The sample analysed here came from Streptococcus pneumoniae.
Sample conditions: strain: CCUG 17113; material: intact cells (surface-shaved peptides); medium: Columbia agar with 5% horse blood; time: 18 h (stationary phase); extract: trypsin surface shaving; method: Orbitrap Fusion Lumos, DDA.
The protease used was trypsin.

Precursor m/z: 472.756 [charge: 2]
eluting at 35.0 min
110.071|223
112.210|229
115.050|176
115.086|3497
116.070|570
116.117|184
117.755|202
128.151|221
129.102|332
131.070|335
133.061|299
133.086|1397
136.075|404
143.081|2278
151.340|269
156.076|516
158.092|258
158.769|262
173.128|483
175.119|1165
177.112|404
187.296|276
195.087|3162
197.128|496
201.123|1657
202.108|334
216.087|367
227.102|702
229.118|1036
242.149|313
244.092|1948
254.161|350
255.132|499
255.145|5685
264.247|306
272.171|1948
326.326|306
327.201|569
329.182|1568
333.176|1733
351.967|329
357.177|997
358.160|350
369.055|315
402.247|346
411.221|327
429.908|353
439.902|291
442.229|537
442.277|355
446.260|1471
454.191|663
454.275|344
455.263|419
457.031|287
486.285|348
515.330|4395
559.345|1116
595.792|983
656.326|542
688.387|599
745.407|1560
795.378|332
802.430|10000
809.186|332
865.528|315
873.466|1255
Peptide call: AAGGEILGEK, probability 99%
Molecular formula: C40H69N11O15; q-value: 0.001; Precursor neutral mass: 943.497 Da; Residues whose order the peaks leave open: G8-K10
Peaks accounted for: a2 115.086 | y1-H2O 129.102 | b2 143.081 | internal-GGE 244.092 | y3 333.176 | internal-GGEI 357.177 | y4 446.260 | y5 559.345 | y6 688.387 | y7 745.407 | y8 802.430 | y9 873.466